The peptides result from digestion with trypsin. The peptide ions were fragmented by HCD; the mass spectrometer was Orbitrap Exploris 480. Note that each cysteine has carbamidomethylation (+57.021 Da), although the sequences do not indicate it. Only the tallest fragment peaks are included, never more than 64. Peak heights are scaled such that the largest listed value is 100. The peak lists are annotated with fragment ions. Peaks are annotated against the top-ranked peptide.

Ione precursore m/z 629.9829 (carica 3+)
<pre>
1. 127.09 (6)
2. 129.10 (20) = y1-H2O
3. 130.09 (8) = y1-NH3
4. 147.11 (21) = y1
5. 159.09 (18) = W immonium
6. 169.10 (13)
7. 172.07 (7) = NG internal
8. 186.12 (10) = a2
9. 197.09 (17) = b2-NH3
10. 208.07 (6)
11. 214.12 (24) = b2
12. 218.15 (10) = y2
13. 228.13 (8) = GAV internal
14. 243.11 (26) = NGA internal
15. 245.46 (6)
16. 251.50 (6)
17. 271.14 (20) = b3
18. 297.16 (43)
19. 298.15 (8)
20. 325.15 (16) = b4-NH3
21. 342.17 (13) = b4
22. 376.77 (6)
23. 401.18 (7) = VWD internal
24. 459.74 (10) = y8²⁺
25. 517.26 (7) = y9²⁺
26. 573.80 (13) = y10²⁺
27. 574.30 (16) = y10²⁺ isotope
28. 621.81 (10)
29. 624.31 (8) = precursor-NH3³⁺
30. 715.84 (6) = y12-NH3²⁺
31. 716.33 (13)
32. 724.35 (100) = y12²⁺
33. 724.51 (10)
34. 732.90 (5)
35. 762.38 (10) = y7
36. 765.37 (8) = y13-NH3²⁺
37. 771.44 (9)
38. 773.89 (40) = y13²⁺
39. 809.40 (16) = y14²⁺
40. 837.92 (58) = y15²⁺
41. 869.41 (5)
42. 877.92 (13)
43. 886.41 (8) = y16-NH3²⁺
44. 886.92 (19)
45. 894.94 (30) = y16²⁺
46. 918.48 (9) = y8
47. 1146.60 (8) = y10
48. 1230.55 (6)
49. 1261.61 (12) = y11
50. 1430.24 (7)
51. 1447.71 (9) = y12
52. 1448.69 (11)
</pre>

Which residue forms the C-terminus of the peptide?
Lysine (K)

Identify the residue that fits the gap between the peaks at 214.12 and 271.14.
It works out to 57.02, which fits glycine (G) (residue mass 57.02).

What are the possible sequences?
1. VNGAVWDLDRPFEGNAK (99%)